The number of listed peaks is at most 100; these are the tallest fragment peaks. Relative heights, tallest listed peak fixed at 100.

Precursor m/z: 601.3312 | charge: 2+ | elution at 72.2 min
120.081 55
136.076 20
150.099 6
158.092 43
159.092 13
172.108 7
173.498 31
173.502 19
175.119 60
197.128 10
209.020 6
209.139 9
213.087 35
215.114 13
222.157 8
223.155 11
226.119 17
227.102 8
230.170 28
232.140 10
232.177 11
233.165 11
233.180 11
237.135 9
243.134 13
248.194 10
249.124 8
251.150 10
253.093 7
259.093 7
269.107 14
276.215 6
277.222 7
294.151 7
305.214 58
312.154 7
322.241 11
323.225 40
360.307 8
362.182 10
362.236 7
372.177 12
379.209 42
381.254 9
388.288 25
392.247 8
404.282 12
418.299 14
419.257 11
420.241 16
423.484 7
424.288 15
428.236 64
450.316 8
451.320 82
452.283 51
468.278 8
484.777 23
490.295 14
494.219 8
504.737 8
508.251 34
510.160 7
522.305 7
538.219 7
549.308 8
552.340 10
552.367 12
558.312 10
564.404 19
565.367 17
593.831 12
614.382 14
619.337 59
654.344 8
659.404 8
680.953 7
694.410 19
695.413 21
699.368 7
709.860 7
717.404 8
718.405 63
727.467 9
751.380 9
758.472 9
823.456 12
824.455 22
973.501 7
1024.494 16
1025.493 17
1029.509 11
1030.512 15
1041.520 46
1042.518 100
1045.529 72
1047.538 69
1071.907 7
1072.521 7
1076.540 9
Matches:
- [+304.2071]-FLEEFGR (0.98)
Theoretical neutral mass: 1200.6464 Da; Matched intensity: 23%; Order taken from the database: none
Fragment ions: y(1) 175.12 | whole tag 305.21 | immonium F 120.08 | b(1) 452.28 | y(1)-NH3 158.09 | y(3) 379.21 | y(4) 508.25 | b(3) 694.41 | b(2) 565.37 | a(1) 424.29 | y(2)-NH3 215.11 | b(4) 823.46 | y(3)-NH3 362.18 | y(2) 232.14

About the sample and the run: Sample species: Rattus norvegicus. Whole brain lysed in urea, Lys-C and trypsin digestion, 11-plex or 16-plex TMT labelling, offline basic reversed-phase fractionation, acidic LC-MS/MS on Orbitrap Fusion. The sample: material: whole brain. Digestion enzyme: trypsin. The instrument in this experiment was Orbitrap Fusion; ions were fragmented by HCD.